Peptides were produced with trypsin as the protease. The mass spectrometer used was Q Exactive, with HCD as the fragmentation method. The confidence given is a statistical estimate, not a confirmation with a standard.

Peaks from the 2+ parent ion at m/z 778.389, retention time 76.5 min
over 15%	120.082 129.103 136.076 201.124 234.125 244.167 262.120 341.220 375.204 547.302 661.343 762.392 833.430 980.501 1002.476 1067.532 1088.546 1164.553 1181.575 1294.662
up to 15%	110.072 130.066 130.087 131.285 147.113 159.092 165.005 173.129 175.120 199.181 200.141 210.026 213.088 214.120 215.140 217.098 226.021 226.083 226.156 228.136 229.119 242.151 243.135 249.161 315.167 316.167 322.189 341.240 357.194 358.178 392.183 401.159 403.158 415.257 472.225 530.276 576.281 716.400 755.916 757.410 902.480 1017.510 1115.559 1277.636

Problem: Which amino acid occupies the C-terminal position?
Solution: Arginine (R)

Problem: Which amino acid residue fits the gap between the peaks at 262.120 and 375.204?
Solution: Measured gap 113.084 versus residue mass 113.084: a match to leucine or isoleucine (L/I).

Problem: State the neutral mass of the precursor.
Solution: 1554.763 Da, i.e. (m/z − 1.00728) × 2.

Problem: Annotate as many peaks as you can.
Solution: 175.120 y1 | 322.189 y2 | 547.302 y4 | 661.343 y5 | 1067.532 y9 | 1181.575 y10 | 1294.662 y11 | 262.120 b2 | 375.204 b3 | 530.276 y4-NH3 | 1164.553 y10-NH3 | 1277.636 y11-NH3 | 357.194 b3-H2O | 358.178 b3-NH3 | 472.225 b4-NH3 | 234.125 a2 | 200.141 internal LN-CO | 228.136 internal LN | 120.082 Imm-F

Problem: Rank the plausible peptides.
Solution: NFLNTFASNPQFR, 99%

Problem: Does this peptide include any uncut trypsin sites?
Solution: No missed sites.